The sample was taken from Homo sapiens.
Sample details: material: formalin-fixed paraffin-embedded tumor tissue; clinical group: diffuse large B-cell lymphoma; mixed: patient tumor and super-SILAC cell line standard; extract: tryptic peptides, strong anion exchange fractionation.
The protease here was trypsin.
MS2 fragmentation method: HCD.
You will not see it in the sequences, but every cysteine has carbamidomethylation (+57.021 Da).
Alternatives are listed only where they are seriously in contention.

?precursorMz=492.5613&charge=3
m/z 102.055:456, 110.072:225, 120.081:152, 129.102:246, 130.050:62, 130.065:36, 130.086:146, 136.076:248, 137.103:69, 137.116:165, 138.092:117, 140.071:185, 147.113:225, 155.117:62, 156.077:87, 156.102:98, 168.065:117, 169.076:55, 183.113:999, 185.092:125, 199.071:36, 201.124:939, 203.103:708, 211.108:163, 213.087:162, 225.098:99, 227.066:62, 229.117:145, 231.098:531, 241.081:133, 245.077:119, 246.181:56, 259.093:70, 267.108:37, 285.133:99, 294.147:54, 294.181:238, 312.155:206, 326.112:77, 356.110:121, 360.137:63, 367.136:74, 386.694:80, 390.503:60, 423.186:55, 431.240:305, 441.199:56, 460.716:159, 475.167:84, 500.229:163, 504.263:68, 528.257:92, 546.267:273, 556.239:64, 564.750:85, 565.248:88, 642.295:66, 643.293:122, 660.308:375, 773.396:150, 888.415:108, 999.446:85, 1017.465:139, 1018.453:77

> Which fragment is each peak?
147.113 is y1 | 294.181 is y2 | 431.240 is y3 | 546.267 is y4 | 660.308 is y5 | 773.396 is y6 | 888.415 is y7 | 1017.465 is y8 | 229.117 is b2 | 129.102 is y1-H2O | 130.086 is y1-NH3 | 528.257 is y4-H2O | 999.446 is y8-H2O | 500.229 is y8-H2O 2+ | 564.750 is y9-H2O 2+ | 565.248 is y9-NH3 2+ | 211.108 is b2-H2O | 312.155 is b3-H2O | 441.199 is b4-H2O | 102.055 is a1 | 201.124 is a2 | 203.103 is int. TE-CO | 213.087 is int. TE-H2O | 227.066 is int. ED-H2O | 231.098 is int. TE | 241.081 is int. EE-H2O | 245.077 is int. ED | 259.093 is int. EE | 285.133 is int. HF | 360.137 is int. TEE | 367.136 is int. NN[+0.9840]H | 475.167 is int. TEED | 110.072 is immonium H | 120.081 is immonium F

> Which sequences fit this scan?
EVTEEDLNN[+0.9840]HFK
Confidence in the match: fairly confident, 95%
Alternatives: nothing close

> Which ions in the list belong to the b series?
b2.

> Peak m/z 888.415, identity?
m/z 888.415 is y7: the last 7 residues (DLNNHFK), charge 1+.

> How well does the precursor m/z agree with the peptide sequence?
The mass error is +3.0 ppm, as the calculated m/z is 492.5598.

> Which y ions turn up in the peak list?
y1, y2, y3, y4, y5, y6, y7 and y8.